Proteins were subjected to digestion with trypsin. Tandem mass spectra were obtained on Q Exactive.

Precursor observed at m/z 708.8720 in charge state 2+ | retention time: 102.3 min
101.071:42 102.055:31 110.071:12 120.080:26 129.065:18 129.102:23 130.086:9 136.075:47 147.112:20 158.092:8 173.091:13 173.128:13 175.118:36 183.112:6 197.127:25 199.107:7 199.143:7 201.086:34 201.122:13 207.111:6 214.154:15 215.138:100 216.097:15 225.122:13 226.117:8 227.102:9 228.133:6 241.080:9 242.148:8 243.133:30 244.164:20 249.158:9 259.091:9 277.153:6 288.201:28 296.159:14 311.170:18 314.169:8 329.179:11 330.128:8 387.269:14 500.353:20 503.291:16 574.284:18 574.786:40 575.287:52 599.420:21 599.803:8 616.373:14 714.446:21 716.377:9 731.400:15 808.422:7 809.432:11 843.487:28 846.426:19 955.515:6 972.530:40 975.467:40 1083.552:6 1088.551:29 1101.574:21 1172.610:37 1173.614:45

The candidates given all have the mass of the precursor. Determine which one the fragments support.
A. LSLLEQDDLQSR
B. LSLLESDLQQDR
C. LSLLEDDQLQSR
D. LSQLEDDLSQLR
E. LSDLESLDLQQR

D, LSQLEDDLSQLR. b and y ions matched to peaks: 3 for A, 2 for B, 3 for C, 10 for D and 3 for E.

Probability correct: 99%
Labelled peaks:
immonium Q 101.071
y8 975.467
y1 175.118
immonium E 102.055
y9 1088.551
y2 288.201
y7 846.426
b3-H2O 311.170
y4 503.291
y6 731.400
y5 616.373
a2 173.128
b2 201.122
b3 329.179
y10-H2O++ 599.803
y1-NH3 158.092
b2-H2O 183.112